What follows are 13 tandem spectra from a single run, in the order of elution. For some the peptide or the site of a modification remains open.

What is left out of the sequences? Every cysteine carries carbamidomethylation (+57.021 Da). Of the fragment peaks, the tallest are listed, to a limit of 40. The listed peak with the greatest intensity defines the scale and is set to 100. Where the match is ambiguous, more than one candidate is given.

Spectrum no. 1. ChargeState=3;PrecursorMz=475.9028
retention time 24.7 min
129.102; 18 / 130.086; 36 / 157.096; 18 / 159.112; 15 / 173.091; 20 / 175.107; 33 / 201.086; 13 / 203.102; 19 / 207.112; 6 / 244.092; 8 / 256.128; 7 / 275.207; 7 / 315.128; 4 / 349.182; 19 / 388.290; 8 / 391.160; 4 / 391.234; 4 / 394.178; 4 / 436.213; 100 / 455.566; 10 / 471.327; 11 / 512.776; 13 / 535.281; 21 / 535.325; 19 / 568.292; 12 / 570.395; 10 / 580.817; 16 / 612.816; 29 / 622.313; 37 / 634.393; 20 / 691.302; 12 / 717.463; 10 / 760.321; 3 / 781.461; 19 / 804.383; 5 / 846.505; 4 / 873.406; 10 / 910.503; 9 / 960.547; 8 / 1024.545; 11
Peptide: APSTYGGGLSVSSSR (very likely, 90%)
Modifications: none; Molecular formula: C59H96N18O23; Observed mass: 1424.687 Da
Peak annotations:
* 256.128 = b3
* 349.182 = y3
* 436.213 = y4
* 535.281 = y5
* 622.313 = y6
* 691.302 = b8
* 804.383 = b9
* 873.406 = b10-H2O
Another precursor seems to contribute: TTAENEFVM(+15.99)LKK (3+), giving b2 203.102, y2 275.207, y3 388.290, y4 535.325, y5 634.393, y6 781.461, y7 910.503, y8 1024.545

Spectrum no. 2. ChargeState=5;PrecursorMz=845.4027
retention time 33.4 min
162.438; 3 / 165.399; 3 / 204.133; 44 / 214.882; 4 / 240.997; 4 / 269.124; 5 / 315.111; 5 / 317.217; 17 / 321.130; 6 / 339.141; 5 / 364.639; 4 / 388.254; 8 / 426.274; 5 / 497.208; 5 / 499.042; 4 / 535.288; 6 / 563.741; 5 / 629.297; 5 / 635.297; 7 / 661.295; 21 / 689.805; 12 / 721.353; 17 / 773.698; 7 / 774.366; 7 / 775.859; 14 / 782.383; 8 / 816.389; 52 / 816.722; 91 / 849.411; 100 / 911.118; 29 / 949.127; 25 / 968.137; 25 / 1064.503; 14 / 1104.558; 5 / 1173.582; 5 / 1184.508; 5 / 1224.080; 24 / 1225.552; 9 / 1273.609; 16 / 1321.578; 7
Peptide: SNHGTCANQRPIVDAGQRVEAGQVIADGPCTQNGEM(+15.99)ALGK (very likely, 90%)
Modifications: oxidation on M36; Molecular formula: C170H280N58O62S3; Observed mass: 4221.977 Da
Peak annotations:
* 204.133 = y2
* 315.111 = int. GPC
* 317.217 = y3
* 321.130 = b3-H2O
* 339.141 = b3
* 364.639 = b7(2+)
* 388.254 = y4
* 497.208 = b5
* 535.288 = y5
* 563.741 = b10(2+)
* 629.297 = y12-CH4SO(2+)
* 661.295 = y12(2+)
* 689.805 = y13(2+)
* 721.353 = y7
* 773.698 = b22(3+)
* 775.859 = b14(2+)
* 816.389 = b23(3+)
* 816.722 = b23(3+) 13C
* 849.411 = b24(3+)
* 949.127 = b27(3+)
* 968.137 = b28(3+)
* 1064.503 = y10
* 1224.080 = b23(2+)
* 1273.609 = b24(2+)
* 1321.578 = y12

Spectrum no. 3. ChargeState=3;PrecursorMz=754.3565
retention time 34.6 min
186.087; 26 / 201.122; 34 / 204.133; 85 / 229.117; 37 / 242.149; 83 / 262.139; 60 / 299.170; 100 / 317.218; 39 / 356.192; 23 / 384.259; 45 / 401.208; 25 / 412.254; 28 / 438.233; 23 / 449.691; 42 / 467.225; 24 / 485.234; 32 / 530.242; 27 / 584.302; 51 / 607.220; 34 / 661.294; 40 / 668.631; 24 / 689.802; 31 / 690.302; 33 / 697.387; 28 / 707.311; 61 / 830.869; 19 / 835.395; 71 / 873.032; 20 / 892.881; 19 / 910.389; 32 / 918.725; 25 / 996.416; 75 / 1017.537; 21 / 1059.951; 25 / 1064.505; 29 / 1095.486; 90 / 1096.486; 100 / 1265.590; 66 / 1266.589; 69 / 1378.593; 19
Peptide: VEAGQVIADGPCTQNGEM(+15.99)ALGK (very likely, 90%)
Modifications: oxidation on M18; Molecular formula: C92H153N27O35S2; Observed mass: 2260.048 Da
Peak annotations:
* 201.122 = a2
* 204.133 = y2
* 229.117 = b2
* 242.149 = int. ALG
* 317.218 = y3
* 356.192 = int. AGQV
* 412.254 = int. QVIA
* 467.225 = b5-H2O
* 485.234 = b5
* 584.302 = b6
* 661.294 = y12(2+)
* 689.802 = y13(2+)
* 690.302 = y13(2+) 13C
* 697.387 = b7
* 830.869 = y16-NH3(2+)
* 835.395 = y8
* 1064.505 = y10
* 1378.593 = y13

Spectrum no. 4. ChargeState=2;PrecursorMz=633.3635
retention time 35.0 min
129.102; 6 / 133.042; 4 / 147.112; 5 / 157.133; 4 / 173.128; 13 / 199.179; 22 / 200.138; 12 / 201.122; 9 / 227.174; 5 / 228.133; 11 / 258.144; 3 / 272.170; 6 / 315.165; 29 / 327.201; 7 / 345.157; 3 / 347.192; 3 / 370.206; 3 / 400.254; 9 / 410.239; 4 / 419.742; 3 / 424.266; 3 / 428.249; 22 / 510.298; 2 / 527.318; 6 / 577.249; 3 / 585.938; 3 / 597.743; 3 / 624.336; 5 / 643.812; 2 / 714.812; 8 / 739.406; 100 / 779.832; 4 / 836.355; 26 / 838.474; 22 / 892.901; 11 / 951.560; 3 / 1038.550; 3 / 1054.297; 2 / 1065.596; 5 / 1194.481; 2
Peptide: TVNIVPVARPEA (very likely, 90%)
Modifications: none; Molecular formula: C56H96N16O17; Observed mass: 1264.712 Da
Peak annotations:
* 173.128 = a2
* 200.138 = int. NI-CO
* 201.122 = b2
* 228.133 = int. NI
* 315.165 = b3
* 327.201 = int. VNI
* 370.206 = y7(2+)
* 400.254 = a4
* 410.239 = b4-H2O
* 419.742 = y8(2+)
* 424.266 = int. PVAR
* 428.249 = b4
* 527.318 = b5
* 624.336 = y6-H2O
* 739.406 = y7
* 838.474 = y8
* 951.560 = y9
* 1065.596 = y10

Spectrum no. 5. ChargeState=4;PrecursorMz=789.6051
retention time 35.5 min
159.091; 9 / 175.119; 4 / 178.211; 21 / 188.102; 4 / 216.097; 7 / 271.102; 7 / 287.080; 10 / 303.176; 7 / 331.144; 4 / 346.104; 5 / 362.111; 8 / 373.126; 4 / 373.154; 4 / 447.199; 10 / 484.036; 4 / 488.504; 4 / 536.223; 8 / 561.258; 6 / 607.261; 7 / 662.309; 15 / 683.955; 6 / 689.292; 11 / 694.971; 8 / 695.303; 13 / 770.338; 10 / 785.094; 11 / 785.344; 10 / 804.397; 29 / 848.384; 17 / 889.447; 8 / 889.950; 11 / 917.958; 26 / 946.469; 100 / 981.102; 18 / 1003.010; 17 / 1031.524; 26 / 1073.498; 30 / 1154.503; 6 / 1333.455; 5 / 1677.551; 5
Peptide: NTDELRENWNESHRWDPQWTEEQR (very likely, 90%)
Modifications: none; Molecular formula: C134H191N43O47; Observed mass: 3154.391 Da
Peak annotations:
* 159.091 = W immonium
* 175.119 = y1
* 188.102 = a2
* 216.097 = b2
* 303.176 = y2
* 561.258 = y4
* 662.309 = y5
* 694.971 = b16(3+)
* 695.303 = b16(3+) 13C
* 785.094 = precursor-H2O(4+)
* 785.344 = precursor-NH3(4+)
* 848.384 = y6
* 1073.498 = y8
* 1154.503 = b18(2+)

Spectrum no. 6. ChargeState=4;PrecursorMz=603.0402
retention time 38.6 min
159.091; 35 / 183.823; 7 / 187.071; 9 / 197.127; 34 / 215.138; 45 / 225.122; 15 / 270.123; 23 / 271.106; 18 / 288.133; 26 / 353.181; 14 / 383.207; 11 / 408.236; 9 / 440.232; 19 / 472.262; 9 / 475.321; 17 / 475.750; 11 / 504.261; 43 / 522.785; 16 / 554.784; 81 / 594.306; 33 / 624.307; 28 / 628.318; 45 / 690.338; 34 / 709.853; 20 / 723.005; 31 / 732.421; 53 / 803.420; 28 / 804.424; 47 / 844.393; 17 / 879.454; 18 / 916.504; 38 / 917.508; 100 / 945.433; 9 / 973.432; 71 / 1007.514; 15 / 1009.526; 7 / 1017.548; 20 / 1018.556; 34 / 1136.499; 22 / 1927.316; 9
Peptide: ELQDRYGEYFTGAM(+15.99)GAESIKK (very likely, 90%)
Modifications: oxidation on M14; Molecular formula: C105H161N27O36S; Observed mass: 2408.132 Da
Peak annotations:
* 187.071 = int. GE
* 215.138 = a2
* 225.122 = b2-H2O
* 353.181 = b3-H2O
* 408.236 = y8-CH4SO(2+)
* 440.232 = y8(2+)
* 472.262 = y10-CH4SO(2+)
* 475.321 = y4
* 475.750 = y9(2+)
* 504.261 = y10(2+)
* 522.785 = y11-CH4SO(2+)
* 554.784 = y11(2+)
* 624.307 = b5-H2O
* 628.318 = y12(2+)
* 709.853 = y13(2+)
* 723.005 = y19(3+)
* 732.421 = y7
* 844.393 = b7-H2O
* 879.454 = y8
* 973.432 = b8-H2O
* 1007.514 = y10
* 1136.499 = b9-H2O

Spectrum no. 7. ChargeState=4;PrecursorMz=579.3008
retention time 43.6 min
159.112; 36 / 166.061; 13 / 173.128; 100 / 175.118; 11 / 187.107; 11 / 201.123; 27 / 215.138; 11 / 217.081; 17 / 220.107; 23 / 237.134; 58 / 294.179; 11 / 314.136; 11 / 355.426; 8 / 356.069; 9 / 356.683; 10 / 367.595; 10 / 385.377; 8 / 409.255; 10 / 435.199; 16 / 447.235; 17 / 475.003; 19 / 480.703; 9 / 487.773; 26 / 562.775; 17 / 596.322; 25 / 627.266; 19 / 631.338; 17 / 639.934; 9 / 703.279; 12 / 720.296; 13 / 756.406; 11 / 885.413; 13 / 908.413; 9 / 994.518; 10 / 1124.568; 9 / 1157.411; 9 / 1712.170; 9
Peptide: ERM(+15.99)GHIELAAPVTHIWYFK (very likely, 90%)
Modifications: oxidation on M3; Molecular formula: C108H160N28O27S; Observed mass: 2313.174 Da
Peak annotations:
* 294.179 = y2
* 314.136 = b5(2+)
* 435.199 = b7(2+)
* 447.235 = y6(2+)
* 562.775 = b10(2+)
* 627.266 = b5
* 631.338 = y10(2+)
* 756.406 = y5
* 994.518 = y7

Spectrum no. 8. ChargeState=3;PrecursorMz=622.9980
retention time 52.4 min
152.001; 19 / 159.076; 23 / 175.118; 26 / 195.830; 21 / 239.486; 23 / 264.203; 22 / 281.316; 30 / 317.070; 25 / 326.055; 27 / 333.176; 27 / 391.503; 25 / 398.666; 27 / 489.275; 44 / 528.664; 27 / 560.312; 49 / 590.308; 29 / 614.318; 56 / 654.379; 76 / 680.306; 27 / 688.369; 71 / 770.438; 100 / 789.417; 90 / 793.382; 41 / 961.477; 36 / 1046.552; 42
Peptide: KAFSDMLVSVTGAASGIGR (very likely, 90%)
Modifications: none; Molecular formula: C80H135N23O26S; Observed mass: 1865.972 Da
Peak annotations:
* 159.076 = int. TG
* 175.118 = y1
* 489.275 = y5
* 560.312 = y6
* 590.308 = b11(2+)
* 614.318 = y7-NH3
* 680.306 = b6
* 688.369 = y8
* 789.417 = y9
* 793.382 = b7
* 961.477 = b9-H2O

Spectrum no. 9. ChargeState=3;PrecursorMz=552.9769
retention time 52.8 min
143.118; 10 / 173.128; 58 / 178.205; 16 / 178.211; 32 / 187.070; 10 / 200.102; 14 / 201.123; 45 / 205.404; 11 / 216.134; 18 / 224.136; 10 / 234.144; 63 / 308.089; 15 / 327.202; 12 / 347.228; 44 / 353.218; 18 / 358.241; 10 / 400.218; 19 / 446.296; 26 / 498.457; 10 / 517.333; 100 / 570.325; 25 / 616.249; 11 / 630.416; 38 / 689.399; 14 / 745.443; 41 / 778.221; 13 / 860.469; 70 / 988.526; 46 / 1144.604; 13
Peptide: SLAQLGVGADDIAVISK (near certain, 99%)
Modifications: none; Molecular formula: C72H125N19O25; Observed mass: 1655.909 Da
Peak annotations:
* 173.128 = a2
* 187.070 = int. AD
* 200.102 = int. AQ
* 201.123 = b2
* 216.134 = y2-H2O
* 234.144 = y2
* 327.202 = int. LGVG
* 347.228 = y3
* 400.218 = b4
* 446.296 = y4
* 517.333 = y5
* 570.325 = b6
* 630.416 = y6
* 745.443 = y7
* 860.469 = y8
* 988.526 = y10

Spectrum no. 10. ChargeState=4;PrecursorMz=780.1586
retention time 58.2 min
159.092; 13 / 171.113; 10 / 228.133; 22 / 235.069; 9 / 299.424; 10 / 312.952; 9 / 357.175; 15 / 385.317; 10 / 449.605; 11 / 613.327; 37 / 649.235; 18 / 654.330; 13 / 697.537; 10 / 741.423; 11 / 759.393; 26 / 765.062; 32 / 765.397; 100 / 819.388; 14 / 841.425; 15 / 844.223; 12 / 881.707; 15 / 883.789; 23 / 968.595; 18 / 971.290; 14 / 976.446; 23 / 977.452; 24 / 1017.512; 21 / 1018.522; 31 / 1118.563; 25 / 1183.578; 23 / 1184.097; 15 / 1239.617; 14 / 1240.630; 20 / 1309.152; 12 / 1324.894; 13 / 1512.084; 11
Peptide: LNELGLIETTPGRPLVHELTDAGWAVCR (toss-up, 60%)
Observed mass: 3116.605 Da
Peak annotations:
* 159.092 = W immonium
* 228.133 = b2
* 357.175 = b3
* 819.388 = y7
* 1017.512 = y18(2+)
* 1118.563 = y20(2+)
* 1239.617 = y22(2+)

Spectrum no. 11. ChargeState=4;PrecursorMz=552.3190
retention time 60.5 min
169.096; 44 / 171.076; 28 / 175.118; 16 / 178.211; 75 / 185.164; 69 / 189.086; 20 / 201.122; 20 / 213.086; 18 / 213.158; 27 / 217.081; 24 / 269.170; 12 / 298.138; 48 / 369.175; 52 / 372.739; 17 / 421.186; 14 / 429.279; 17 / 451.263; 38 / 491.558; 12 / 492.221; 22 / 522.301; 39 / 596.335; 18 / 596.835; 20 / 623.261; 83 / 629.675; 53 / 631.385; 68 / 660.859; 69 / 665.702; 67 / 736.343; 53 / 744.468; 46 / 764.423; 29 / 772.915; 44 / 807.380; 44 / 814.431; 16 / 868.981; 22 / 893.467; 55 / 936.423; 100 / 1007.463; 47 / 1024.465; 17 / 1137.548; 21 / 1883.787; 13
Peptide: VLSGLDSHQAIDLLISQLRK (very likely, 90%)
Modifications: none; Molecular formula: C97H168N28O30; Observed mass: 2205.247 Da
Peak annotations:
* 185.164 = a2
* 213.158 = b2
* 372.739 = y6(2+)
* 429.279 = y7(2+)
* 631.385 = y5
* 744.468 = y6
* 868.981 = y15(2+)

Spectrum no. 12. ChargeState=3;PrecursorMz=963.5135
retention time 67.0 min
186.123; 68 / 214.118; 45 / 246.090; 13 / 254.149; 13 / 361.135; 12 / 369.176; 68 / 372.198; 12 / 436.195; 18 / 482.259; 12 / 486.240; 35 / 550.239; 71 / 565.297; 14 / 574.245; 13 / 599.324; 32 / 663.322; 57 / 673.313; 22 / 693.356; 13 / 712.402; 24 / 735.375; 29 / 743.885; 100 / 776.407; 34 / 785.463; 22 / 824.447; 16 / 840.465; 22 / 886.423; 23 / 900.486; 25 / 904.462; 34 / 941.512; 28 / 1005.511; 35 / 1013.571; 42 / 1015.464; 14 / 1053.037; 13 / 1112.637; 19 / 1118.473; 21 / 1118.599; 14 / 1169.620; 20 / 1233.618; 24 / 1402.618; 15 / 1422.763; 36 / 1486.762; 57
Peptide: GGDLGGLHAGALASAADVDKVIDGAVAAVAAR (toss-up, 60%)
Observed mass: 2887.519 Da
Peak annotations:
* 785.463 = y9
* 900.486 = y10
* 1013.571 = y11
* 1112.637 = y12

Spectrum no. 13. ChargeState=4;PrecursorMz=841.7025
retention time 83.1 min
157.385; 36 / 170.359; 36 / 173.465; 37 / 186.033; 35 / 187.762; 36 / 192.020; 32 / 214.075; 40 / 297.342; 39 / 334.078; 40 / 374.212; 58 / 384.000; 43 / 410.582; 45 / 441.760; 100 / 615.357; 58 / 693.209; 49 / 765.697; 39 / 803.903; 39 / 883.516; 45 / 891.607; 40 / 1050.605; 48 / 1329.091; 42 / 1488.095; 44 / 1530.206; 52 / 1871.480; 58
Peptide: MGLPVLAVVGYAQSFADGVHTSIPAPGLGALGAAR (toss-up, 60%)
Observed mass: 3362.781 Da
Peak annotations:
* 374.212 = y4
* 441.760 = y10(2+)
* 615.357 = y7
* 1050.605 = y12

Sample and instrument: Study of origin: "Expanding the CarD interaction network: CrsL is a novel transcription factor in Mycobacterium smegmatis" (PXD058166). Origin (species): Mycolicibacterium smegmatis. Recorded for this sample: material: cells; genotype: CarD-FLAG; treatment: anhydrotetracycline induction; dose: 1 ng/mL anhydrotetracycline; time: exponential phase (6 h); medium: Middlebrook 7H9 with 0.2% glycerol and 0.05% Tween 80; extract: anti-FLAG immunoprecipitation eluate. Proteins were cut into peptides with trypsin. Run on Orbitrap Fusion Lumos, fragmented with HCD.